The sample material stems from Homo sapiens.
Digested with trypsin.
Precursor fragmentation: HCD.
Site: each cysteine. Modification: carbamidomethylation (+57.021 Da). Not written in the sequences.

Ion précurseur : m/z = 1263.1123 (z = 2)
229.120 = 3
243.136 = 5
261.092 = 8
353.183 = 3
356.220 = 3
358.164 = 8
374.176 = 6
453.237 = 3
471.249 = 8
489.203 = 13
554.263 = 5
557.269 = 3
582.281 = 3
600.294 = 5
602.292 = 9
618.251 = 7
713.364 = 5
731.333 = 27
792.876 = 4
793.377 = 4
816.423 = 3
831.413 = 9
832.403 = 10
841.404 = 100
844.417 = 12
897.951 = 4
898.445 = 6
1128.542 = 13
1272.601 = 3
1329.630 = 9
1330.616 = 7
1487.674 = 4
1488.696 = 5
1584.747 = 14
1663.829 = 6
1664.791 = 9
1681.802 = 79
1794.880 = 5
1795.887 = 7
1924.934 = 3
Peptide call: MELDLELPPGTGGSPAEGGGSGGGGGLR
ID confidence: 90%
Formula: C104H169N31O40S
Precursor mass error: +9.4 ppm
Bonds covered: 11 of 27
Source protein: PPP2R1A-PPP2R2A-interacting phosphatase regulator 1 (PABIR1, Q96E09)
Residues: 6-33
Organism: Homo sapiens
Neutral mass: 2524.210 Da
Peak annotations:
mz,ion
831.413,y11+
1128.542,y14+
1272.601,y16+
1329.630,y17+
1584.747,y20+
792.876,y20++
1681.802,y21+
841.404,y21++
1794.880,y22+
897.951,y22++
261.092,b2+
374.176,b3+
489.203,b4+
602.292,b5+
731.333,b6+
844.417,b7+
832.403,y21-H2O++
816.423,a7+
229.120,int LD
243.136,int EL
353.183,int PPGT
356.220,int LEL
358.164,int ELD
471.249,int ELDL
793.377,y20++ isotope
898.445,y22++ isotope
1795.887,y22+ isotope